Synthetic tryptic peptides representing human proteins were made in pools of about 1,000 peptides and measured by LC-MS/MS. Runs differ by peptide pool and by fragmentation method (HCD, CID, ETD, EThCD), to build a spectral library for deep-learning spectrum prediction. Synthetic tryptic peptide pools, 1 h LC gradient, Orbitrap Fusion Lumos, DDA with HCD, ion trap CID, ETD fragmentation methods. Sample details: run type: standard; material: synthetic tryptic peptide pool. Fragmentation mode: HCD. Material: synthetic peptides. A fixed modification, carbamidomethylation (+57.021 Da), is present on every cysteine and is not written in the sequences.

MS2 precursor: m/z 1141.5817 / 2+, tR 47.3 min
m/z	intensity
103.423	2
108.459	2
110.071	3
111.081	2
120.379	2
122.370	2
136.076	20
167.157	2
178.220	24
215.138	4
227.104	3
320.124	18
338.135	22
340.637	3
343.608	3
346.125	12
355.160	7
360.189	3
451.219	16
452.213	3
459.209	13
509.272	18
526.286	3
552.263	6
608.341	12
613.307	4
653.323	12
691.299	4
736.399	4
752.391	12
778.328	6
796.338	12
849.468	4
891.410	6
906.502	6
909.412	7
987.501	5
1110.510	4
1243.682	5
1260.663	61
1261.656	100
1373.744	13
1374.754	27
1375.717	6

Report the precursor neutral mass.
2281.149 Da, obtained as 2 × (m/z − 1.00728).

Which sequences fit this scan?
SSYLTEDILPEQGLQVSFQK
Estimated confidence: secure
Other candidates: nothing close

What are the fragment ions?
136.08  imm(Y)
215.14  internal-LT
227.10  internal-PE
320.12  b(3)-H2O
338.14  b(3)
346.13  internal-TED
355.16  internal-PEQ
451.22  b(4)
459.21  internal-LTED
509.27  y(4)
552.26  b(5)
608.34  y(5)
653.32  internal-PEQGLQ
736.40  y(6)
778.33  b(7)-H2O
796.34  b(7)
891.41  b(8)-H2O
906.50  y(8)
909.41  b(8)
1260.66  y(11)
1373.74  y(12)

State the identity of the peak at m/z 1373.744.
Identity of m/z 1373.744: y(12) - the last 12 residues (LPEQGLQVSFQK), charge 1+.

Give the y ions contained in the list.
y4, y5, y6, y8, y11 and y12.

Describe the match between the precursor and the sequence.
We calculate m/z 1141.5812, so the error is +0.5 ppm.